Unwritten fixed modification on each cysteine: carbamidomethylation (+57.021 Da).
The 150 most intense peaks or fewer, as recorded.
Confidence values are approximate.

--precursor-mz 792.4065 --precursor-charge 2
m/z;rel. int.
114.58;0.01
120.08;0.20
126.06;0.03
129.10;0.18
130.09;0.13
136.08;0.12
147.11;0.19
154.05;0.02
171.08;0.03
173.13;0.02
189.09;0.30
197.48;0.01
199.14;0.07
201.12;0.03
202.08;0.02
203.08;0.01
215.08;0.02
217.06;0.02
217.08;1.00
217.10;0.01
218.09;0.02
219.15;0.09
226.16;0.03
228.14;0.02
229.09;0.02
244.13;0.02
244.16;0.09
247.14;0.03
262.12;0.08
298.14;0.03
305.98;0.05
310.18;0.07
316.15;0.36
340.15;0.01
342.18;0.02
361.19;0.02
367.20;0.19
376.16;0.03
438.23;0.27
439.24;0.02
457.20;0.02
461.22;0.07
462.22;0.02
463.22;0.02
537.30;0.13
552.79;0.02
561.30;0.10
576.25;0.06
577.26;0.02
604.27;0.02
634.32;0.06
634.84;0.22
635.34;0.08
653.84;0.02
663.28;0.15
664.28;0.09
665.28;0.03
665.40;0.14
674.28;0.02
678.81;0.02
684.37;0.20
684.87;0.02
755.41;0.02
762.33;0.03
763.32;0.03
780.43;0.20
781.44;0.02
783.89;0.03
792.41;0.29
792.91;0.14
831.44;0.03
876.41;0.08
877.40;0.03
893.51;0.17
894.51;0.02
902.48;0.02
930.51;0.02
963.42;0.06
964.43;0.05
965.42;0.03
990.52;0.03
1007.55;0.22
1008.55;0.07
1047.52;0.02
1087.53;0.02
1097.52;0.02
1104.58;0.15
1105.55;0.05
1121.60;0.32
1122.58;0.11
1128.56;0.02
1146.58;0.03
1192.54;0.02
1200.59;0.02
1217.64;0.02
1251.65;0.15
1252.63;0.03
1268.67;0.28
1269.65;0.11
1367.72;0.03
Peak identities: 120.08 immonium F | 129.10 y1-H2O | 130.09 y1-NH3 | 136.08 immonium Y | 147.11 y1 | 189.09 a2 | 217.08 b2 | 218.09 b2 isotope | 219.15 int(VF-CO) | 228.14 int(NL) | 229.09 int(NN) | 244.13 int(DK) | 247.14 int(VF) | 262.12 int(FN) | 298.14 b3-H2O | 310.18 y2 | 316.15 b3 | 342.18 int(NNL) | 361.19 int(VFN) | 367.20 y3 | 376.16 int(FNN) | 438.23 y4 | 439.24 y4 isotope | 463.22 b4 | 537.30 y5 | 552.79 y10-NH3²⁺ | 561.30 y10²⁺ | 634.84 y11²⁺ | 635.34 y11²⁺ isotope | 665.40 y6 | 674.28 b6-NH3 | 684.37 y12²⁺ | 684.87 y12²⁺ isotope | 780.43 y7 | 783.89 p-NH3²⁺ | 792.41 p²⁺ | 792.91 p²⁺ isotope | 893.51 y8 | 894.51 y8 isotope | 990.52 y9-NH3 | 1007.55 y9 | 1008.55 y9 isotope | 1047.52 b9 | 1104.58 y10-NH3 | 1121.60 y10 | 1146.58 b10 | 1200.59 b11-NH3 | 1251.65 y11-NH3 | 1268.67 y11 | 1367.72 y12
Best match: SEVFNNLDKVAGYK [very strong]
Modifications: none | Theoretical neutral mass: 1582.7991 Da | Precursor mass error: -0.4 ppm | Explained intensity: 78% | Bond coverage: 12 of 13 | Source protein: Nitroreductase-family protein (CD630_11250, Q18AY4) | Position in protein: 53-66 | Organism: Clostridioides difficile

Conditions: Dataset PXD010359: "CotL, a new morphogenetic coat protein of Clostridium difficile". Species of origin: Clostridioides difficile 630. Sample conditions: strain: 630; material: spores; extract: total spore proteins, urea 8 M. Proteins were cut into peptides with trypsin. Acquired on Q Exactive HF with HCD.